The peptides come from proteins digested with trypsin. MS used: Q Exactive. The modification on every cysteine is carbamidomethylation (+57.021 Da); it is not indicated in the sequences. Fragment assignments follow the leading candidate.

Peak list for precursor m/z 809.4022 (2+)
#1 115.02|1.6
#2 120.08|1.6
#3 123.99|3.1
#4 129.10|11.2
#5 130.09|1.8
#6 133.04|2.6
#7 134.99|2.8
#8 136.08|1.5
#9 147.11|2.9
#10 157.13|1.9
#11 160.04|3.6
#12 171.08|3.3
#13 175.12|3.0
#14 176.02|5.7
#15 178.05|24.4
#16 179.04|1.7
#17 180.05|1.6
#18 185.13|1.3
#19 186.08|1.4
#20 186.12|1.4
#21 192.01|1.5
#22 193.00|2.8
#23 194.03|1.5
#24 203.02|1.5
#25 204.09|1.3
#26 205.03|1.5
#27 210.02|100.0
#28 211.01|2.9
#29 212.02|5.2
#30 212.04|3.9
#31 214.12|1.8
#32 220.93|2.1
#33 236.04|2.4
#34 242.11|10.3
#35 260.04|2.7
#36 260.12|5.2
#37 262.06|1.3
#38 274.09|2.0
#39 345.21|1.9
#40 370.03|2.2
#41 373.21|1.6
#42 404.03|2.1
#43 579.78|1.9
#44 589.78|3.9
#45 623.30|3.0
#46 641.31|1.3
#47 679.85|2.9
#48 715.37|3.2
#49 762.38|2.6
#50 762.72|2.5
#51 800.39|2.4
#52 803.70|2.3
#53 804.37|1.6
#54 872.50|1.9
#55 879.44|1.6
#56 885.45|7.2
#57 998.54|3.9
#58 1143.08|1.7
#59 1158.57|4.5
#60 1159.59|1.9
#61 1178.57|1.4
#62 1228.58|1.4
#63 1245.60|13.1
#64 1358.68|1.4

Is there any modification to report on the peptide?
Nope.

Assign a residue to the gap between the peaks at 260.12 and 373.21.
The interval measures 113.09 and matches leucine or isoleucine (L/I), residue mass 113.08.

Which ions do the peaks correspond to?
147.11 y1, 885.45 y7, 998.54 y8, 1158.57 y9, 579.78 y9^2, 1245.60 y10, 623.30 y10^2, 1358.68 y11, 679.85 y11^2, 715.37 y12^2, 260.12 b3, 373.21 b4, 129.10 y1-H2O, 130.09 y1-NH3, 1228.58 y10-NH3, 171.08 b2-H2O, 242.11 b3-H2O, 345.21 a4, 800.39 precursor-H2O^2, 133.04 imm. C(cam), 136.08 imm. Y

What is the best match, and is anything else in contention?
1. STAISCIGAYRQYK, probability 90%

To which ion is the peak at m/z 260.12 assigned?
The ion b3 accounts for m/z 260.12: the first 3 residues (STA), charge 1+.

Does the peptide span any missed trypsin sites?
Yes, 1: after R11.

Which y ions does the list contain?
y1, y7, y8, y9, y10, y11 and y12.